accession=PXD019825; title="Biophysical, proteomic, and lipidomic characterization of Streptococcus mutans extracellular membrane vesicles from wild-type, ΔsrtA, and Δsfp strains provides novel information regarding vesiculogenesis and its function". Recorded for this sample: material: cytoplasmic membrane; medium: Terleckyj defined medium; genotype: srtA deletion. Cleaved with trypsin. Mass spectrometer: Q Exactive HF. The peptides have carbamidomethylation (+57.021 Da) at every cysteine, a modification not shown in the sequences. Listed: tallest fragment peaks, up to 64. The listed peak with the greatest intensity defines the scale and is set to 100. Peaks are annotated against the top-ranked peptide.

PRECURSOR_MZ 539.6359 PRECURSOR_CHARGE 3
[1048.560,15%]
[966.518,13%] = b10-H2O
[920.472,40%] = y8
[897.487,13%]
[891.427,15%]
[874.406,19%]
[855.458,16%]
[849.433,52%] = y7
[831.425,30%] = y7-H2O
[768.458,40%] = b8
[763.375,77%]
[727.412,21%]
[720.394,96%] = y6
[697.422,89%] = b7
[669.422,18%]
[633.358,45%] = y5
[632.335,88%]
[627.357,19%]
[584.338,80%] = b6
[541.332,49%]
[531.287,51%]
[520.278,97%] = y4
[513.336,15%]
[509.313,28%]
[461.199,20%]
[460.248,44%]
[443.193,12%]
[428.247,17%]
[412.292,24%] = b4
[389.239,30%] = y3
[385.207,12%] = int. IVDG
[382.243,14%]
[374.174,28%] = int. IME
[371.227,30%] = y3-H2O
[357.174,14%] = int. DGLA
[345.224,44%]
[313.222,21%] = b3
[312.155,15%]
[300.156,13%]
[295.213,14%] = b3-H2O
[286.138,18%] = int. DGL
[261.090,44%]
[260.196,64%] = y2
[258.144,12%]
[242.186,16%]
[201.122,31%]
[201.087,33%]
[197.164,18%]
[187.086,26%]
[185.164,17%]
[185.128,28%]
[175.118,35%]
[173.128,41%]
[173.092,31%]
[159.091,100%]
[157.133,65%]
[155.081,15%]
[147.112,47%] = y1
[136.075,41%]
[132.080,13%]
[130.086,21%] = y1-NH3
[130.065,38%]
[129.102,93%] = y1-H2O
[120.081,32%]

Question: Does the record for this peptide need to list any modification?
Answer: No.

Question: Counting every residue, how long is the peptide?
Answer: The peptide is 15 residues long.

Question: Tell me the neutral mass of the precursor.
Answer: M = (m/z − 1.00728) × 3 = 1615.886 Da.

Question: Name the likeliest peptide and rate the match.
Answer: KAIVDGLAESIMELK (99%)
Likely also present: KIADIWQMTADAVR/3 at m/z 539.95, with 175.118 (y1), 242.186 (b2), 345.224 (y3), 428.247 (b4), 460.248 (y4), 531.287 (y5), 541.332 (b5), 632.335 (y6), 727.412 (b6), 763.375 (y7), 891.427 (y8)